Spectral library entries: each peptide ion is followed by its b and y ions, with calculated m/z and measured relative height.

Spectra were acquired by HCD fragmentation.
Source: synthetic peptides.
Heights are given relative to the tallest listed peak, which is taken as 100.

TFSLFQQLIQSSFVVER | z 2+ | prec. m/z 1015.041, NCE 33
• 175.119;46 y1
• 249.123;58 b2
• 304.162;23 y2
• 336.155;44 b3
• 403.230;41 y3
• 449.239;12 b4
• 476.248;3 y8(2+)
• 502.298;17 y4
• 596.308;5 b5
• 649.367;15 y5
• 724.366;3 b6
• 736.399;24 y6
• 823.431;63 y7
• 852.425;4 b7
• 951.489;95 y8
• 965.509;4 b8
• 1064.573;100 y9
• 1177.658;87 y10
• 1305.716;75 y11
• 1433.775;56 y12
• 1580.843;37 y13
• 1693.927;3 y14
• 1780.959;6 y15

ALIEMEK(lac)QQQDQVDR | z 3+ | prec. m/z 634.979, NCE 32
• 175.119;63 y1
• 185.128;100 b2
• 195.111;1 y3(2+)
• 259.140;1 y4(2+)
• 290.146;41 y2
• 298.213;28 b3
• 380.683;1 y6(2+)
• 389.214;28 y3
• 427.255;22 b4
• 444.231;3 b7(2+)
• 508.741;2 y8(2+)
• 517.273;48 y4
• 558.296;14 b5
• 572.289;1 b9(2+)
• 608.799;10 y9(2+)
• 632.300;84 y5
• 636.319;13 b10(2+)
• 673.321;2 y10(2+)
• 687.338;15 b6
• 738.841;1 y11(2+)
• 760.358;74 y6
• 859.904;2 y13(2+)
• 887.454;6 b7
• 888.417;65 y7
• 1015.513;2 b8
• 1016.476;35 y8
• 1143.571;1 b9
• 1216.592;12 y9
• 1345.634;3 y10
• 1476.675;3 y11

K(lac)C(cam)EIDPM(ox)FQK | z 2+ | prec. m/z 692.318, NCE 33
• 147.113;36 y1
• 275.171;10 y2
• 422.240;24 y3
• 490.197;7 b3
• 666.328;100 y5
• 781.355;20 y6
• 894.439;18 y7
• 1023.482;29 y8

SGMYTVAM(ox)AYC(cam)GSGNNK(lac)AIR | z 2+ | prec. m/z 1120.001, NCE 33
• 175.119;44 y1
• 276.101;35 b3
• 288.203;13 y2
• 359.240;22 y3
• 439.165;13 b4
• 540.212;11 b5
• 559.356;10 y4
• 639.281;9 b6
• 673.399;10 y5
• 710.318;9 b7
• 787.442;8 y6
• 844.464;37 y7
• 931.496;31 y8
• 988.517;100 y9

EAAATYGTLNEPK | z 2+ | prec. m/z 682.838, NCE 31
• 147.113;9 y1
• 201.087;2 b2
• 244.166;12 y2
• 272.124;6 b3
• 343.161;73 b4
• 373.208;60 y3
• 444.209;100 b5
• 461.237;3 y8(2+)
• 487.251;2 y4
• 600.335;9 y5
• 618.317;2 y12(2+)
• 701.383;6 y6
• 758.404;3 y7
• 1121.511;1 b11
• 1164.589;1 y11

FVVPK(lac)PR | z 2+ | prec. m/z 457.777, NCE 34
• 175.119;3 y1
• 247.144;37 b2
• 272.172;12 y2
• 285.174;27 y4(2+)
• 334.708;2 y5(2+)
• 346.213;1 b3
• 472.288;5 y3
• 569.341;100 y4
• 668.409;38 y5
• 767.477;5 y6

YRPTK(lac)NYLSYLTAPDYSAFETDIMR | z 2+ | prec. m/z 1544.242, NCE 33
• 175.119;64 y1
• 417.224;19 b3
• 419.243;90 y3
• 1108.579;23 b8
• 1232.562;100 y10
• 1444.641;29 y12
• 1855.922;63 b15

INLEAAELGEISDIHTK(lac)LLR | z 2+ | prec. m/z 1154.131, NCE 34
• 175.119;48 y1
• 228.134;82 b2
• 341.218;18 b3
• 401.287;7 y3
• 470.261;9 b4
• 601.403;9 y4
• 612.335;8 b6
• 702.451;15 y5
• 741.378;8 b7
• 839.510;20 y6
• 952.594;59 y7
• 1067.621;14 y8
• 1154.653;49 y9
• 1267.737;40 y10
• 1396.779;18 y11
• 1453.801;100 y12
• 1566.885;44 y13
• 1695.928;22 y14
• 1706.859;29 b16
• 1766.965;19 y15

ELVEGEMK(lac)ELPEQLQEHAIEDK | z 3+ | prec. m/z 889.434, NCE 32
• 147.113;14 y1
• 243.134;32 b2
• 262.140;8 y2
• 342.202;100 b3
• 391.182;7 y3
• 421.206;1 y7(2+)
• 471.245;5 b4
• 504.266;2 y4
• 541.777;1 y9(2+)
• 575.304;4 y5
• 657.309;4 b6
• 664.326;1 b11(2+)
• 712.362;4 y6
• 718.854;19 y12(2+)
• 775.396;6 y13(2+)
• 788.349;1 b7
• 839.918;3 y14(2+)
• 841.405;3 y7
• 849.419;1 b14(2+)
• 939.976;4 y15(2+)
• 969.464;3 y8
• 988.466;1 b8
• 1070.017;2 y17(2+)
• 1082.548;6 y9
• 1098.528;2 y18(2+)
• 1117.508;1 b9
• 1163.049;1 y19(2+)
• 1210.606;2 y10
• 1212.584;3 y20(2+)
• 1327.645;1 b11
• 1436.702;15 y12
• 1549.786;2 y13
• 1678.828;1 y14

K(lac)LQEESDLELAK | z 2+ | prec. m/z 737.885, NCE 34
• 147.113;100 y1
• 218.150;18 y2
• 314.207;50 b2
• 331.234;26 y3
• 442.266;26 b3
• 460.277;14 y4
• 573.361;13 y5
• 700.351;18 b5
• 775.420;27 y7
• 904.462;14 y8
• 1033.505;36 y9